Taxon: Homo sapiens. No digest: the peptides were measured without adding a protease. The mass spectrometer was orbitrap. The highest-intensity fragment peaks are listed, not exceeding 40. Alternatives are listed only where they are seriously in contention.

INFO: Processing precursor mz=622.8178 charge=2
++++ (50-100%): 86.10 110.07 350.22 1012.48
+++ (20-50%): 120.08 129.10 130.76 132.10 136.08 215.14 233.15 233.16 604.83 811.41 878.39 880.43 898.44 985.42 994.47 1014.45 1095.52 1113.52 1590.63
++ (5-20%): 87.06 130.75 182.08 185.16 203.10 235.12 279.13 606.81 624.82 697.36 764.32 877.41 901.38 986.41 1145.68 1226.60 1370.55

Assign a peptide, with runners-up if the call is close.
IVHPSYNSNTL, 0.99

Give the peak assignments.
m/z 132.10: y1
m/z 233.15: y2
m/z 350.22: b3
m/z 697.36: b6
m/z 811.41: b7
m/z 898.44: b8
m/z 1012.48: b9
m/z 1113.52: b10
m/z 215.14: y2-H2O
m/z 877.41: y8-H2O
m/z 878.39: y8-NH3
m/z 880.43: b8-H2O
m/z 994.47: b9-H2O
m/z 1095.52: b10-H2O
m/z 185.16: a2
m/z 235.12: int HP
m/z 86.10: imm(L/I)
m/z 87.06: imm(N)
m/z 110.07: imm(H)
m/z 136.08: imm(Y)